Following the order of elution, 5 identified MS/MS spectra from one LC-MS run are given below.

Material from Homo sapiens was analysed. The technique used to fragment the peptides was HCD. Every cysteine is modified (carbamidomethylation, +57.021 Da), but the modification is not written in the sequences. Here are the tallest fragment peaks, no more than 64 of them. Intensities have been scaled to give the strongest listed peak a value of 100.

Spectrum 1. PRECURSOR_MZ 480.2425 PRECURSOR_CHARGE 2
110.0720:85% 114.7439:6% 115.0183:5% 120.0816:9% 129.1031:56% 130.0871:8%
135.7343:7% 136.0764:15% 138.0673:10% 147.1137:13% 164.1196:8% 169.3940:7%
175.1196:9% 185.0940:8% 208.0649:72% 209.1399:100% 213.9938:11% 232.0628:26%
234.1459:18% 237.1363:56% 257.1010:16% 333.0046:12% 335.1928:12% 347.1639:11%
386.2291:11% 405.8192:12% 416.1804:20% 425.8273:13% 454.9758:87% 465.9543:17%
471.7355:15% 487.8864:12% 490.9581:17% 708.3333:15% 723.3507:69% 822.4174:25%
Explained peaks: 147.1137: y1+, 234.1459: y2+, 335.1928: y3+, 723.3507: y6+, 822.4174: y7+, 237.1363: b2+, 129.1031: y1-H2O+, 130.0871: y1-NH3+, 708.3333: b6-H2O+, 209.1399: a2+, 471.7355: parent-NH3++, 110.0720: imm H
Peptide call: HVMWATSK
Match confidence: almost certain, 99%
Not ruled out: none
Bond coverage: 5 of 7
Species: Homo sapiens
Neutral mass: 958.470 Da
Order not fixed by the main ion series: M3-A5

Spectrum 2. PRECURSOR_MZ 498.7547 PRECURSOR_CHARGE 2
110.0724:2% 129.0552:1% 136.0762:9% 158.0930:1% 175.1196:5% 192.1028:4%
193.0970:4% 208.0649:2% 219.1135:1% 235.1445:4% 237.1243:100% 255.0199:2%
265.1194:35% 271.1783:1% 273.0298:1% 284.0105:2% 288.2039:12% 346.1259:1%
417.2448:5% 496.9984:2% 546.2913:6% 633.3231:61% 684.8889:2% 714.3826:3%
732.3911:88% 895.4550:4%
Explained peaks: 175.1196: y1+, 288.2039: y2+, 417.2448: y3+, 546.2913: y4+, 633.3231: y5+, 732.3911: y6+, 895.4550: y7+, 265.1194: b2+, 158.0930: y1-NH3+, 271.1783: y2-NH3+, 714.3826: y6-H2O+, 237.1243: a2+, 346.1259: int. SEE, 136.0762: imm Y
Peptide call: TYVSEELR
Match confidence: almost certain, 99%
Not ruled out: none
Bond coverage: 7 of 7
Species: Homo sapiens
Neutral mass: 995.495 Da
Order not fixed by the main ion series: none

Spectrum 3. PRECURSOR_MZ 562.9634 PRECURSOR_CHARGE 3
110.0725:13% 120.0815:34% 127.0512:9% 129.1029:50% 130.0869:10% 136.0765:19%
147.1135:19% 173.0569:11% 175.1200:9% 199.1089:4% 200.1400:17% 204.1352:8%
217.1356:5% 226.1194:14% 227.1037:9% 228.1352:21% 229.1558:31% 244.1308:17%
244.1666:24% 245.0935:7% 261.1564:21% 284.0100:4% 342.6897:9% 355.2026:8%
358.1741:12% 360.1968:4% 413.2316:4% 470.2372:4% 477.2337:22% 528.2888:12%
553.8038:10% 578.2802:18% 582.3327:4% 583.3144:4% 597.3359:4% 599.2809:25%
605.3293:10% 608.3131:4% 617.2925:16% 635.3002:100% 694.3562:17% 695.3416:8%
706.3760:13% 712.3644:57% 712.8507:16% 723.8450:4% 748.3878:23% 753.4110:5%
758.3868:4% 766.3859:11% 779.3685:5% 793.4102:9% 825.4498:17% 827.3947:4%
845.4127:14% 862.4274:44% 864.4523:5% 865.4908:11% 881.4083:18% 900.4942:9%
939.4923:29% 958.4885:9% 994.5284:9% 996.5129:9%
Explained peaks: 147.1135: y1+, 261.1564: y2+, 477.2337: y4+, 578.2802: y5+, 635.3002: y6+, 748.3878: y7+, 862.4274: y8+, 244.1308: b2+, 358.1741: b3+, 599.2809: b6+, 712.3644: b7+, 825.4498: b8+, 413.2316: b8++, 939.4923: b9+, 129.1029: y1-H2O+, 130.0869: y1-NH3+, 617.2925: y6-H2O+, 958.4885: y9-NH3+, 608.3131: y12-NH3++, 226.1194: b2-H2O+, 227.1037: b2-NH3+, 694.3562: b7-H2O+, 695.3416: b7-NH3+, 200.1400: int. IN-CO, 228.1352: int. IN
Peptide call: DKNPSGIINLGTSENK
Match confidence: almost certain, 99%
Not ruled out: none
Bond coverage: 11 of 15
Species: Homo sapiens
Neutral mass: 1685.868 Da
Order not fixed by the main ion series: D1-K2, P4-G6, S13-E14

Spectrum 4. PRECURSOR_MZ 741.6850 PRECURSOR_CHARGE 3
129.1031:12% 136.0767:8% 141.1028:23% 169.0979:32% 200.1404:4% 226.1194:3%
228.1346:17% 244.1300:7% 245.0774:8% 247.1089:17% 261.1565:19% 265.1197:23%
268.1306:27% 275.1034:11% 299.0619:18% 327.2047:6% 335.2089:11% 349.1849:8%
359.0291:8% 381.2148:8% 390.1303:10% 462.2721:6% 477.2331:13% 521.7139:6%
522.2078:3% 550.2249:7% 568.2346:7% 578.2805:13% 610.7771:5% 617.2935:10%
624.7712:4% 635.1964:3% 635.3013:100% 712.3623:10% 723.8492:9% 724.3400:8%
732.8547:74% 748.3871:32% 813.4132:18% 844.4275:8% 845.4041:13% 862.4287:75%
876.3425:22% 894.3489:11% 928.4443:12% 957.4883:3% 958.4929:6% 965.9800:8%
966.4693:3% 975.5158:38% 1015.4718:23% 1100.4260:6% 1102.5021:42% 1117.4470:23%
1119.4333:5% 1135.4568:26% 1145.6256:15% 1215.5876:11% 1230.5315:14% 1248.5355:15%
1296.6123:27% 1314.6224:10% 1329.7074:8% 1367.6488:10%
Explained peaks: 261.1565: y2+, 477.2331: y4+, 578.2805: y5+, 635.3013: y6+, 748.3871: y7+, 862.4287: y8+, 975.5158: y9+, 1145.6256: y11+, 1329.7074: y13+, 965.9800: y18++, 894.3489: b7+, 1135.4568: b10+, 568.2346: b10++, 1248.5355: b11+, 624.7712: b11++, 129.1031: y1-H2O+, 244.1300: y2-NH3+, 617.2935: y6-H2O+, 844.4275: y8-H2O+, 845.4041: y8-NH3+, 958.4929: y9-NH3+, 275.1034: b2-H2O+, 390.1303: b3-H2O+, 876.3425: b7-H2O+, 1117.4470: b10-H2O+, 1230.5315: b11-H2O+, 265.1197: a2+, 200.1404: int. IN-CO, 228.1346: int. IN, 245.0774: int. DE, 136.0767: imm Y
Peptide call: EYDEDKNPSGIINLGTSENK
Match confidence: almost certain, 99%
Not ruled out: none
Bond coverage: 11 of 19
Species: Homo sapiens
Neutral mass: 2222.033 Da
Order not fixed by the main ion series: E1-Y2, D3-N7, P8-S9, S17-E18, N19-K20

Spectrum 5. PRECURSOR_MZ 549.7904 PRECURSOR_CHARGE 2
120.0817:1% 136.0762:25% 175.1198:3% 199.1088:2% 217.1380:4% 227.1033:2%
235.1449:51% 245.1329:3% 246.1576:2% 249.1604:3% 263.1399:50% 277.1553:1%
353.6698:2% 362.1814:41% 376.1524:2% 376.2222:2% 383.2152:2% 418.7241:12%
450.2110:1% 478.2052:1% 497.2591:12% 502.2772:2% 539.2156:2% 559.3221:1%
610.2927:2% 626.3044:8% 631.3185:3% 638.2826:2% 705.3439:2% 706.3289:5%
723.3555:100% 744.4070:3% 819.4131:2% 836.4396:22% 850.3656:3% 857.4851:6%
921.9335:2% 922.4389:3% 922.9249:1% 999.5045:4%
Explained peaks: 175.1198: y1+, 246.1576: y2+, 383.2152: y3+, 497.2591: y4+, 626.3044: y5+, 723.3555: y6+, 362.1814: y6++, 836.4396: y7+, 418.7241: y7++, 999.5045: y8+, 263.1399: b2+, 376.2222: b3+, 705.3439: y6-H2O+, 706.3289: y6-NH3+, 353.6698: y6-NH3++, 819.4131: y7-NH3+, 235.1449: a2+, 199.1088: int. PE-CO, 227.1033: int. PE, 249.1604: int. YL-CO, 277.1553: int. YL, 478.2052: int. PENH, 136.0762: imm Y
Peptide call: VYLPENHAR
Match confidence: almost certain, 99%
Not ruled out: none
Bond coverage: 8 of 8
Species: Homo sapiens
Neutral mass: 1097.566 Da
Order not fixed by the main ion series: none